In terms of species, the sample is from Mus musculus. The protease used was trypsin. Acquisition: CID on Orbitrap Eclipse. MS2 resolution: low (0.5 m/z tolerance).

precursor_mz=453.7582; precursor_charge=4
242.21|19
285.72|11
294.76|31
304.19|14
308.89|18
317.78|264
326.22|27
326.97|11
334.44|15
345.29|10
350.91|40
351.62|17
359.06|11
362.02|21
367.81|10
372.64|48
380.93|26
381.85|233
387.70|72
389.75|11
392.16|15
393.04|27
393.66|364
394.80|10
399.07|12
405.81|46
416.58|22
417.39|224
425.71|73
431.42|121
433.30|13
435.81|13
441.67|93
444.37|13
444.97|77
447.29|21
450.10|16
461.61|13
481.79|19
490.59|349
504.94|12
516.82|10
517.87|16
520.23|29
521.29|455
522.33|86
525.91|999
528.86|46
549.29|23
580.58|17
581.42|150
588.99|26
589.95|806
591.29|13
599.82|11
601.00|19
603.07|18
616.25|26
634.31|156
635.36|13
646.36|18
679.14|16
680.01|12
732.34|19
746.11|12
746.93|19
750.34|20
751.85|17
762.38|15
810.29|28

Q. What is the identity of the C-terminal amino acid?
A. Residue: lysine (K).

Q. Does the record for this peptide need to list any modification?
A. Yes, namely a TMTpro tag on the N-terminus and a TMTpro tag on K10.

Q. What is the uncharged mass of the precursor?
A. Evaluating 4 × (m/z − 1.00728) gives 1811.004 Da.

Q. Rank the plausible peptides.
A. [TMTpro]-SEIQAEQDRK[TMTpro]
Confidence: almost certain, 99%

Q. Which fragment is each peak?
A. y6(2+) = 525.91; y7(2+) = 589.95; b2 = 521.29; y7(3+) = 393.66; y5(2+) = 490.59; b3(2+) = 317.78; b4(2+) = 381.85; b5(2+) = 417.39; b3 = 634.31; y8(3+) = 431.42; b2 iso1 = 522.33; b3 iso1 = 635.36

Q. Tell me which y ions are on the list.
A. y5, y6, y7 and y8.

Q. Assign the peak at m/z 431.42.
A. That's y8(3+) at m/z 431.42, in other words the last 8 residues (IQAEQDRK), charge 3+.